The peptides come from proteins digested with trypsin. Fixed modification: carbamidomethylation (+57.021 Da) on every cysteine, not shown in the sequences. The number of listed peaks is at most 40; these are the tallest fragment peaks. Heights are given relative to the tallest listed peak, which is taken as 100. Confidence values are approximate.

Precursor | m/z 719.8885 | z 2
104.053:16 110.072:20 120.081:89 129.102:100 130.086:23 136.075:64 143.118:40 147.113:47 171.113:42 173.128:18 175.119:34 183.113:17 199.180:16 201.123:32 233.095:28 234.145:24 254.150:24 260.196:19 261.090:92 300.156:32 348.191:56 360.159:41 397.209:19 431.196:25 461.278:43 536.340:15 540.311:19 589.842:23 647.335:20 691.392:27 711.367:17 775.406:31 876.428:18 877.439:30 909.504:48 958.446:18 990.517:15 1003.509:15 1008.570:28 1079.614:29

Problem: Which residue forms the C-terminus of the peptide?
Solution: Lysine, K.

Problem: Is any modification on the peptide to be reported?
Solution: No, nothing to report.

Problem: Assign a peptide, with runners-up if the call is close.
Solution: MEVAVGDKVIYSK (90%)

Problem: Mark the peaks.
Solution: 104.05: imm(M), 129.10: y1-H2O, 130.09: y1-NH3, 136.08: imm(Y), 143.12: internal-VA-CO, 147.11: y1, 171.11: internal-VA, 233.10: a2, 234.15: y2, 261.09: b2, 300.16: internal-EVA, 360.16: b3, 397.21: y3, 431.20: b4, 540.31: y10++, 589.84: y11++, 711.37: p-NH3++, 909.50: y8, 1008.57: y9, 1079.61: y10

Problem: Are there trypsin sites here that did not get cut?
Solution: missed=1; after K8.